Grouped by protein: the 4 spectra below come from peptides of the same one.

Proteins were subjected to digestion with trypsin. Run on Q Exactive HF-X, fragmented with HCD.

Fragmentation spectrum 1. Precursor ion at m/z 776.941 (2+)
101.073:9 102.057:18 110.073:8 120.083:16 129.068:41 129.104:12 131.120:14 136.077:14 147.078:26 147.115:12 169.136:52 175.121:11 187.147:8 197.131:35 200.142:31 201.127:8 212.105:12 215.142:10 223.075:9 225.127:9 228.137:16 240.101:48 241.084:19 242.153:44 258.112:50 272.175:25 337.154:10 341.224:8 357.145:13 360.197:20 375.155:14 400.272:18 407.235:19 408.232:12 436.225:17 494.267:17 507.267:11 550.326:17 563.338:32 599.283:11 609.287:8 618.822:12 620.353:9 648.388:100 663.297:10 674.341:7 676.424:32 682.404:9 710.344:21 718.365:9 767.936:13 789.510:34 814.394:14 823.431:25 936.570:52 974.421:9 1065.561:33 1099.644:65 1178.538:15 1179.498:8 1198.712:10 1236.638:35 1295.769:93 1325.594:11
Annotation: y(1)+ (175.121), y(2)+ (272.175), y(3)+ (400.272), y(4)+ (563.338), y(5)+ (676.424), y(6)+ (789.510), y(7)+ (936.570), y(8)+ (1099.644), y(8)++ (550.326), y(9)+ (1198.712), y(10)+ (1295.769), y(10)++ (648.388), b(2)+ (258.112), b(2)-H2O+ (240.101), b(2)-NH3+ (241.084), b(3)-H2O+ (337.154), b(4)-H2O+ (436.225), a(1)+ (102.057), precursor-H2O++ (767.936), int PV-CO (169.136), int PV (197.131), int PVY (360.197), int PVYF (507.267), int PVYFL (620.353), Imm-Q (101.073), Imm-F (120.083), Imm-Y (136.077)
Sequence: EQPVYFLLYKPR (99%)

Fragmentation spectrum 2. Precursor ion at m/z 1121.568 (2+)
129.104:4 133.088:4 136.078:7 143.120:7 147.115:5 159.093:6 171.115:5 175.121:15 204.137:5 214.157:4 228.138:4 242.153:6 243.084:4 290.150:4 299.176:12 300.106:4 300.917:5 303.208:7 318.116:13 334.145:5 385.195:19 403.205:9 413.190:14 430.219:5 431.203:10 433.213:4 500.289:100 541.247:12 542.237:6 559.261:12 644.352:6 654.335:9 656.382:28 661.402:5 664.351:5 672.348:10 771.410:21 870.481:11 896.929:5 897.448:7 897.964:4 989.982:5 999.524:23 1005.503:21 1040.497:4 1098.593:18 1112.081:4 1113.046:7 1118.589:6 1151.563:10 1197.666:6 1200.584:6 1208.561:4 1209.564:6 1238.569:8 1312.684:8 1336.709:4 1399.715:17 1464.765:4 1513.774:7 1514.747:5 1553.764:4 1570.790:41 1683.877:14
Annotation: y(1)+ (175.121), y(2)+ (290.150), y(4)+ (500.289), y(6)+ (656.382), y(7)+ (771.410), y(8)+ (870.481), y(9)+ (999.524), y(10)+ (1098.593), y(11)+ (1197.666), y(12)+ (1312.684), y(13)+ (1399.715), y(14)+ (1513.774), y(15)+ (1570.790), y(16)+ (1683.877), b(3)+ (318.116), b(4)+ (431.203), b(5)+ (559.261), b(6)+ (672.348), y(15)-NH3+ (1553.764), y(17)-NH3++ (897.964), b(2)-H2O+ (243.084), b(3)-H2O+ (300.106), b(4)-H2O+ (413.190), b(5)-H2O+ (541.247), b(5)-NH3+ (542.237), b(6)-H2O+ (654.335), a(4)+ (403.205), a(6)+ (644.352), precursor-NH3++ (1113.046), int GI-CO (143.120), int GI (171.115), int IQ-CO (214.157), int IQ (242.153), int GIQ (299.176), int MGIQ (430.219)
Sequence: EMGIQIGNSDVVEVDGVPIDR (99%)

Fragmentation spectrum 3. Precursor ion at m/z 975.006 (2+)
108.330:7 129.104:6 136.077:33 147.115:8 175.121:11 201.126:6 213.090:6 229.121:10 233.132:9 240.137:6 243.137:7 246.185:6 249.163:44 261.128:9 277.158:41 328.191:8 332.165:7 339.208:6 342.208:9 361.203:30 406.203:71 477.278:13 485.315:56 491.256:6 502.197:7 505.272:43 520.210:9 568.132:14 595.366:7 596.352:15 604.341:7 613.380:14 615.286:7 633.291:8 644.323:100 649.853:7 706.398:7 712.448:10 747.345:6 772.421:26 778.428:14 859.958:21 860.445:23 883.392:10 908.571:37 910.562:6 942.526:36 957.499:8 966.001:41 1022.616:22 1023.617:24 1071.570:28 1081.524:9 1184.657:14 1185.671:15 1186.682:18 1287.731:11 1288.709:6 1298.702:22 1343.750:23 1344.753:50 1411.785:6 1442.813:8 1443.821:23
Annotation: y(1)+ (175.121), y(2)+ (361.203), y(5)+ (644.323), y(6)+ (772.421), y(8)+ (942.526), y(9)+ (1071.570), y(10)+ (1184.657), y(11)+ (1298.702), y(11)++ (649.853), y(12)+ (1411.785), y(12)++ (706.398), y(14)++ (778.428), y(15)++ (859.958), b(2)-H2O+ (213.090), b(5)-H2O+ (520.210), b(6)-H2O+ (633.291), b(7)-H2O+ (747.345), precursor-H2O++ (966.001), Imm-Y (136.077), y(10)+ iso1 (1185.671), y(10)+ iso2 (1186.682)
Sequence: ETYGSLNLEGLKPGEWR (99%)

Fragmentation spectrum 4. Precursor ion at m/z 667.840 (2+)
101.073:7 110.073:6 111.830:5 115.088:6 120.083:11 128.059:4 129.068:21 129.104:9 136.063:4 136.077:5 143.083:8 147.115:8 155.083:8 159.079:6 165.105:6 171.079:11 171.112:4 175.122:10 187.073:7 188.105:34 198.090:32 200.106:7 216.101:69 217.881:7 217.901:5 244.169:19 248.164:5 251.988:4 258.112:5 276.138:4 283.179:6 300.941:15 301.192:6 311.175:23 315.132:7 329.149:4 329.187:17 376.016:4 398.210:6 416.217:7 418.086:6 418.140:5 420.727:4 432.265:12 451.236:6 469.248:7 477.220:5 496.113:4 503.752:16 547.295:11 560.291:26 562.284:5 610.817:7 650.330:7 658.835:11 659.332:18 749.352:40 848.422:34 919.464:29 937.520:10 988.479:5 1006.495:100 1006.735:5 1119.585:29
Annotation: y(1)+ (175.122), y(3)+ (432.265), y(4)+ (547.295), y(6)+ (749.352), y(7)+ (848.422), y(8)+ (919.464), y(9)+ (1006.495), y(9)++ (503.752), y(10)+ (1119.585), y(10)++ (560.291), y(11)++ (610.817), b(2)+ (216.101), b(3)+ (329.187), b(4)+ (416.217), y(8)-H2O++ (451.236), y(9)-H2O+ (988.479), b(2)-H2O+ (198.090), b(3)-H2O+ (311.175), b(4)-H2O+ (398.210), b(5)-H2O+ (469.248), a(2)+ (188.105), a(3)+ (301.192), precursor-H2O++ (658.835), precursor-NH3++ (659.332), int SA (159.079)
Sequence: NTISAVSDDKER (99%)

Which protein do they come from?
Pseudouridine synthase (RAK27_17460, A0AAW9KBC3, Carnobacterium maltaromaticum).

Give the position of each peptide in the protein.
EMGIQIGNSDVVEVDGVPIDR (37-57), EQPVYFLLYKPR (58-69), NTISAVSDDKER (70-81), ETYGSLNLEGLKPGEWR (207-223).

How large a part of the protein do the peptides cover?
A total of 62 of 247 residues (25%).